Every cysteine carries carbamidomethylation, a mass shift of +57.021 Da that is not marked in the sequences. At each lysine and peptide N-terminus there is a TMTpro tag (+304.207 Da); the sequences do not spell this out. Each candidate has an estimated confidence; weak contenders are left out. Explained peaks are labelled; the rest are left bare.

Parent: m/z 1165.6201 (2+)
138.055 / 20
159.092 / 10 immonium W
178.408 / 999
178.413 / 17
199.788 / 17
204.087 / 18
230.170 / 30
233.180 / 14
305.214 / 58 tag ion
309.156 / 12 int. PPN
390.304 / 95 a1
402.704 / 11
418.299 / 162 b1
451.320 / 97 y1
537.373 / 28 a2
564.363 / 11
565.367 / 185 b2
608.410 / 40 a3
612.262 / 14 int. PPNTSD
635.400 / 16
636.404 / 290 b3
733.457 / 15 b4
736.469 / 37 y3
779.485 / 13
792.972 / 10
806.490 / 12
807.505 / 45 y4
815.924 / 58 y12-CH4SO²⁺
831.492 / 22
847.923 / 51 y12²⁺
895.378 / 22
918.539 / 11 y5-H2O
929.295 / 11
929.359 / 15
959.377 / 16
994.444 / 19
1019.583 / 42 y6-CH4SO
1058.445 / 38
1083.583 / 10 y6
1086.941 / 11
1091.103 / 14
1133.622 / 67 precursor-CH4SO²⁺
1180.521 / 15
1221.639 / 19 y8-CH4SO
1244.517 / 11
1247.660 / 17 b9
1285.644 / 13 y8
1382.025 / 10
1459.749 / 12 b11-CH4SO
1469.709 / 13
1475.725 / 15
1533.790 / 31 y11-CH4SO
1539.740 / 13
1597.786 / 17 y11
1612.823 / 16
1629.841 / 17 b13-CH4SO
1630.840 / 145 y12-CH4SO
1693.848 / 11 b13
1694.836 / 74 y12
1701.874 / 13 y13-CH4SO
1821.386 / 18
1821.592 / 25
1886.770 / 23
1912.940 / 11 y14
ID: IFAPPNTSDM[Oxidation]EAVWK
ID confidence: firm, 99%
Explained intensity: 53%; Protein match: Vesicle-associated membrane protein-associated protein A (VAPA, Q9P0L0); Protein positions: 100-114; Organism: Homo sapiens; Neutral mass: 2329.226 Da; Order taken from the database: P5-T7, S8-D9, M10-E11

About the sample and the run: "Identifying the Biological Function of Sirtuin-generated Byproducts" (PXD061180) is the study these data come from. organism=Homo sapiens. Enzymatic digestion was performed using trypsin. The peptide ions were fragmented by HCD; the mass spectrometer was Orbitrap Fusion Lumos.